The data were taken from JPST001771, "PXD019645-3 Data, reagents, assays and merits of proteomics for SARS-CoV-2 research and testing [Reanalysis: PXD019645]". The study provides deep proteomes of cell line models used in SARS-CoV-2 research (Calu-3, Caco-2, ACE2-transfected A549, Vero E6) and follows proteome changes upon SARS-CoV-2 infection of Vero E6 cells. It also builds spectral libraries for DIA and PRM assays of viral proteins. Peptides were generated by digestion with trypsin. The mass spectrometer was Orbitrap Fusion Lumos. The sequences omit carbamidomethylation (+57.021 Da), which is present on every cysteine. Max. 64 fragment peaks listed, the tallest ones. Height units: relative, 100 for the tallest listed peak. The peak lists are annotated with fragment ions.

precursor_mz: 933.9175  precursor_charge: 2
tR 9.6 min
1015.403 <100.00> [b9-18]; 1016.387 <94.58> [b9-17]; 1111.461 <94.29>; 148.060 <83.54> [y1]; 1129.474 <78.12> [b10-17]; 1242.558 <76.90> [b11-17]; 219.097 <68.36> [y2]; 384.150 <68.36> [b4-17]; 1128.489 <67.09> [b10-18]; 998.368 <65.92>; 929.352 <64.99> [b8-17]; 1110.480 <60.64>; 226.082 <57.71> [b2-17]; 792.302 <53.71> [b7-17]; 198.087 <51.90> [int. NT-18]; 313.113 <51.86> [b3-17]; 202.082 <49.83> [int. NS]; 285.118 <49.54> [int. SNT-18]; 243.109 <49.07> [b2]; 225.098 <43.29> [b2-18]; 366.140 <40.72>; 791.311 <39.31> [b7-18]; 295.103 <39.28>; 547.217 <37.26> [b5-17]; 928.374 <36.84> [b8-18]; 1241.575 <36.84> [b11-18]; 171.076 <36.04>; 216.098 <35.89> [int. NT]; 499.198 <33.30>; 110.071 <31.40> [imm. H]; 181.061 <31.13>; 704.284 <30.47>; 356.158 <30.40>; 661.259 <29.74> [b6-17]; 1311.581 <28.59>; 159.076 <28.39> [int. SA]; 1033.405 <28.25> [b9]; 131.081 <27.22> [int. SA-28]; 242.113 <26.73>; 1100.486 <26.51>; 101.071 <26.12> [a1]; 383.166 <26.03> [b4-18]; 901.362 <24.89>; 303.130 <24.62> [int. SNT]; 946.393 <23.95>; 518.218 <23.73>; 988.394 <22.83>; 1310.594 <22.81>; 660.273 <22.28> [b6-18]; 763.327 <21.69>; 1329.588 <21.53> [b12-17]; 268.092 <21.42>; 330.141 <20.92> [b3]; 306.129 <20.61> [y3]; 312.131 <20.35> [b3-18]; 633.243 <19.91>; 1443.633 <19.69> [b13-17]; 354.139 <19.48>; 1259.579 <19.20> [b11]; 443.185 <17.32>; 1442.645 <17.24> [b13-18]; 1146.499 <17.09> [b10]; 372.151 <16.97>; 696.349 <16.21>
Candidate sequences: {"QNSAYNMHSILSNTSAE": "very strong, 99%"}
Modified residues: none
Molecular formula: C76H119N23O30S
Calculated monoisotopic mass: 1865.8214 Da
Error: -0.5 ppm
Explained intensity: 68%
Backbone bonds with an ion: 8 of 16
Residues the ladder does not order: Q1-N2, A4-S9, S12-T14